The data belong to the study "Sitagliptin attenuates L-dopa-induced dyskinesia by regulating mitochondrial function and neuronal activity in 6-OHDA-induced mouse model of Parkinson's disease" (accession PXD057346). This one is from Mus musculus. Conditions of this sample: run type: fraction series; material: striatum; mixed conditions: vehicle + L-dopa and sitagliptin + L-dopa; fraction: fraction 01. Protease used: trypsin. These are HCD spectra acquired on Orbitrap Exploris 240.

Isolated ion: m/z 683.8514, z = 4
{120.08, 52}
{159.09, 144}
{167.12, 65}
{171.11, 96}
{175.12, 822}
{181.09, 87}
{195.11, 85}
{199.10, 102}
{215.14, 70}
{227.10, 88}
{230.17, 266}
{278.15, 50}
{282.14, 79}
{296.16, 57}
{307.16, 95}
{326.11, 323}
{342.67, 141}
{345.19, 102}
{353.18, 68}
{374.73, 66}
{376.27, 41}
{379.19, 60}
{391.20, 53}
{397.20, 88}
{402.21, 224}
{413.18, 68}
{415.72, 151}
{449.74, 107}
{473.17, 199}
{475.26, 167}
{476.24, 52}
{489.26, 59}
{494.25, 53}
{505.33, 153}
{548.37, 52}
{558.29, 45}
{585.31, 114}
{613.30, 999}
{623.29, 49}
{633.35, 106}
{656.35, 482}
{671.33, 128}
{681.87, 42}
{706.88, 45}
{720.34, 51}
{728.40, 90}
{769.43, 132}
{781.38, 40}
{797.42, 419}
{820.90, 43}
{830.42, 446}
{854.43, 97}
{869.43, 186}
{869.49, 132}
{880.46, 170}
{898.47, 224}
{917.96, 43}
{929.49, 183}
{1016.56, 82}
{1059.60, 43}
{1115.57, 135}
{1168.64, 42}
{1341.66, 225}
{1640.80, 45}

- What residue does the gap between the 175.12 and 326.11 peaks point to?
  That is a gap of 150.99, so it matches cysteine (C) with trioxidation (residue mass 150.99).

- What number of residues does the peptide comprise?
  20 amino acid residues.

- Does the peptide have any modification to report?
  Yes, namely a TMT 6/10/11-plex tag on the N-terminus, a TMT 6/10/11-plex tag on K17 and trioxidation on C19.

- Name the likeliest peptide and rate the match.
  (tmt)-DGPNALTPPPTTPEWVK(tmt)FC(triox)R (very likely)

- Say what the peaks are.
  imm(F) (120.08), imm(W) (159.09), internal PP-28 (167.12), internal TP-28 (171.11), y1 (175.12), internal TP-18 (181.09), internal PP (195.11), internal TP (199.10), internal LT (215.14), internal PE (227.10), whole tag (230.17), internal TPP-18 (278.15), internal TPP (296.16), y2 (326.11), b1 (345.19), internal PPTT (397.20), b2 (402.21), internal PEW (413.18), y4(2+) (415.72), y3 (473.17), internal PPPTT (494.25), internal K(tmt)F (505.33), y6(2+) (558.29), a4 (585.31), b4 (613.30), internal PPTTPE (623.29), y8(2+) (671.33), a6 (769.43), b6 (797.42), y11(2+) (820.90), y4 (830.42), y12(2+) (869.43), internal PEWVK(tmt) (869.49), b7-18 (880.46), b7 (898.47), y13(2+) (917.96), y5 (929.49), internal PEWVK(tmt)F (1016.56), y6 (1115.57), y8 (1341.66), y11 (1640.80)

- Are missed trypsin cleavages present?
  Cleavage did not occur after K17; the total is 1.

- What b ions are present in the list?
  b1, b2, b4, b6 and b7.

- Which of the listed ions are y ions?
  y1, y2, y3, y4, y5, y6, y8, y11, y12 and y13.

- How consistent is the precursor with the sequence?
  Against the calculated m/z of 683.8584, the error is -10.2 ppm.